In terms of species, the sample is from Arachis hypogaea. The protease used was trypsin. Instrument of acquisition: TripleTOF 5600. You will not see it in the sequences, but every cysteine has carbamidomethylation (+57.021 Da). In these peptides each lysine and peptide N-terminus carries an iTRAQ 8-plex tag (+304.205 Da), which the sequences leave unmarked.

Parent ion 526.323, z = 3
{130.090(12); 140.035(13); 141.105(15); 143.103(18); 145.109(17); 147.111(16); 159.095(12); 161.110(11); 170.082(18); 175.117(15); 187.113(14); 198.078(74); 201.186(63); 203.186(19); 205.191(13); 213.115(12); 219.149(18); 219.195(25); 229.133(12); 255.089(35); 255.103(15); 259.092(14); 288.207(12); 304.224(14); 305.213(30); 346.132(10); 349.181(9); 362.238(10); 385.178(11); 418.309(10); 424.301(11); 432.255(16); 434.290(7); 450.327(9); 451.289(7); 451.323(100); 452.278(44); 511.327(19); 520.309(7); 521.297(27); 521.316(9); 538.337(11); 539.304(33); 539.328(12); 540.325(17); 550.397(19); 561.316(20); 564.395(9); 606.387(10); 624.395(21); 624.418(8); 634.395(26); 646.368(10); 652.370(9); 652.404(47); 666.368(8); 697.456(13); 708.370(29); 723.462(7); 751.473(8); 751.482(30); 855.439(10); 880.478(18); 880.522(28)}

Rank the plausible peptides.
FSLVEFVK
Confidence: near certain

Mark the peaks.
y1 at 451.32; y2 at 550.40; y3 at 697.46; b1 at 452.28; b2 at 539.30; b3 at 652.40; b4 at 751.47; b5 at 880.52; y1-NH3 at 434.29; b2-H2O at 521.30; b3-H2O at 634.40; a2 at 511.33; a3 at 624.40; cleaved tag at 305.21

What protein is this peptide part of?
C3H1-type domain-containing protein (Ahy_A10g048474, A0A445B583), residues 782 to 789 (not unique: other genes encoding it, 1).

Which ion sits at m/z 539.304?
The signal at m/z 539.304 corresponds to b2, namely the first 2 residues (FS), charge 1+.

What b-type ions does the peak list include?
b1, b2, b3, b4 and b5.